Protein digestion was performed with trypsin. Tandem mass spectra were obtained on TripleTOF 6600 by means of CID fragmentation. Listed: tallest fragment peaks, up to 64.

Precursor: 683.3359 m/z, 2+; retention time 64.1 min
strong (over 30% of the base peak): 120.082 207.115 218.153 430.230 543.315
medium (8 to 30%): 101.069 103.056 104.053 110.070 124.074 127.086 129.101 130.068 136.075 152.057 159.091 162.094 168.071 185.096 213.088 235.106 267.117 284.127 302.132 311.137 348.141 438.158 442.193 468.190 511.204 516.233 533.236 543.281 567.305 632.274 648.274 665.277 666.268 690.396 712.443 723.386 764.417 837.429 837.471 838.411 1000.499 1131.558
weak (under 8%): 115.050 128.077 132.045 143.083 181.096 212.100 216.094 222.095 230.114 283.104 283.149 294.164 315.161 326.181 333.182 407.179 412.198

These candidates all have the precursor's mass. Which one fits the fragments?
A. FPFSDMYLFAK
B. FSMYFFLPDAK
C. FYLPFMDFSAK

Answer B: FSMYFFLPDAK. b and y ions that find a matching peak: 1 for A, 7 for B and 2 for C.

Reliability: confident
Fragment matches:
- 430.23: y4
- 120.08: imm. F
- 218.15: y2
- 543.32: y5
- 207.12: a2
- 136.08: imm. Y
- 104.05: imm. M
- 1000.50: y8
- 311.14: int(YF)
- 129.10: y1-H2O
- 235.11: b2
- 213.09: int(PD)
- 284.13: int(PDA)
- 348.14: b3-H2O
- 511.20: b4-H2O
- 1131.56: y9
- 315.16: y3-H2O
- 333.18: y3